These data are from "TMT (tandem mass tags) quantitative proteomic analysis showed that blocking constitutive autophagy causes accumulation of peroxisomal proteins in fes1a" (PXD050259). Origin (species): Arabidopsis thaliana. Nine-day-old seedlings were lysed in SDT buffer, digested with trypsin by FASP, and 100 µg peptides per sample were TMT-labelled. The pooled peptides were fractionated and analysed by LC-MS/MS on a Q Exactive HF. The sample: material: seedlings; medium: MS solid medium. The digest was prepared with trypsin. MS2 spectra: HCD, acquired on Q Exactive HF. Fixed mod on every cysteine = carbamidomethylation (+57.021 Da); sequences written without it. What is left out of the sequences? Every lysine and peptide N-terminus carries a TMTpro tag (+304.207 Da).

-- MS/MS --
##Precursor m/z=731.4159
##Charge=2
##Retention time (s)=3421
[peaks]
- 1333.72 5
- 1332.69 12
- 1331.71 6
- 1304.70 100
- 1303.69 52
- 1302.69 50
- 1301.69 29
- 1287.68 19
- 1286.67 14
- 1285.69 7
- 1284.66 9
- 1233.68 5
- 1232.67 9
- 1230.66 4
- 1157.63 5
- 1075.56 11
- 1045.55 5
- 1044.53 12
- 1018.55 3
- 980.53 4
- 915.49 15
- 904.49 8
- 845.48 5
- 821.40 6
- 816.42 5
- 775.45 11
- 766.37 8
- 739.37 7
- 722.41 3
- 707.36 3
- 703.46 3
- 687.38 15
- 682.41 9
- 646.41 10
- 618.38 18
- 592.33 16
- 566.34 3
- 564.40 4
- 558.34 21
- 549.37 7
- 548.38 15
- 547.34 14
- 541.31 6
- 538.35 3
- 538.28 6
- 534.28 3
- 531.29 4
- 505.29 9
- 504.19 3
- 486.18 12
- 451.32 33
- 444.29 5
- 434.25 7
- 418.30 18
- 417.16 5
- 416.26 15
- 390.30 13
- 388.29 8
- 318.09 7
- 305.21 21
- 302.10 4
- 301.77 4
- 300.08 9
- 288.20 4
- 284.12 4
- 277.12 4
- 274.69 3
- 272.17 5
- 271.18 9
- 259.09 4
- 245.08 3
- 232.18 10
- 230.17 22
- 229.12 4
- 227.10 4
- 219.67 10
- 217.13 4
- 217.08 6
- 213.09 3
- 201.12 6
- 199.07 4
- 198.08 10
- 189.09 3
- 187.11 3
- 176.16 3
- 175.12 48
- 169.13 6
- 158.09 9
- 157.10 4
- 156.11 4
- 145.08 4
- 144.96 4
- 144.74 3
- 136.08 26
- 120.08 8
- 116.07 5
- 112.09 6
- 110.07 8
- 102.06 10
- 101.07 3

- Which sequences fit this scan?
  IEVEENGVLR
Certainty: 0.99

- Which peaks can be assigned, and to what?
  102.06 → imm(E)
112.09 → imm(R-NH3)
158.09 → y1-NH3
175.12 → y1
271.18 → y2-NH3
288.20 → y2
305.21 → cleaved tag
390.30 → a1
418.30 → b1
444.29 → y4
541.31 → y5-NH3
547.34 → b2
558.34 → y5
646.41 → b3
687.38 → y6
722.41 → precursor-H2O 2+
775.45 → b4
816.42 → y7
904.49 → b5
915.49 → y8
1044.53 → y9
1075.56 → b7

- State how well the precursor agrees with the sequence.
  Theoretical m/z 731.4153; mass error +0.9 ppm.